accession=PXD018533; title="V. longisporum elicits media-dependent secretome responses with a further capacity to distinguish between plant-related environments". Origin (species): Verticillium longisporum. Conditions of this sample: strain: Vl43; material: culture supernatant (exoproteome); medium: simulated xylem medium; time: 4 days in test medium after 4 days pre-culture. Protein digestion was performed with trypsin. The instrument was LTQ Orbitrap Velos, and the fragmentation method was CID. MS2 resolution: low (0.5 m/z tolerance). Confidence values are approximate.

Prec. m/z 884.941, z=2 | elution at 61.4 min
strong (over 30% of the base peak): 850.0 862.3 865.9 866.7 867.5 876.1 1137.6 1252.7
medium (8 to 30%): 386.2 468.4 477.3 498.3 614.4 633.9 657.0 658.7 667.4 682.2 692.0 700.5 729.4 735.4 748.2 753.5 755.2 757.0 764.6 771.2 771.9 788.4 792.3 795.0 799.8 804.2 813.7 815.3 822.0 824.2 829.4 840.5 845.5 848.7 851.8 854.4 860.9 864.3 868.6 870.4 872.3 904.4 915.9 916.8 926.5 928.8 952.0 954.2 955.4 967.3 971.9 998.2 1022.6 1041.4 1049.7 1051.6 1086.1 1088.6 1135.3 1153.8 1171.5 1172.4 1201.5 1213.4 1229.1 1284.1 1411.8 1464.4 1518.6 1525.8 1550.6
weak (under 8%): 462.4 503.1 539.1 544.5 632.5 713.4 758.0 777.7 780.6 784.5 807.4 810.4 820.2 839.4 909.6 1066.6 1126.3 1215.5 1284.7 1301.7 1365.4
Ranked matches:
* QQFLDDLEQALYASK: 99%
Modified residues: none
Calculated monoisotopic mass: 1767.8679 Da
Share of listed intensity explained: 20%
Bond coverage: 7 of 14
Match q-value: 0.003
Precursor neutral mass: 1767.867 Da
Order taken from the database: F3-L4, Q9-L11, Y12-K15
Annotation:
- b3-H2O, 386.2
- y4, 468.4
- y9-H2O++, 503.1
- b5-H2O, 614.4
- b5, 632.5
- b6-H2O, 729.4
- y13++, 757.0
- y7, 780.6
- precursor-H2O++, 876.1
- y8, 909.6
- y9, 1022.6
- y10, 1137.6
- y11, 1252.7
- b11-NH3, 1284.7
- b11, 1301.7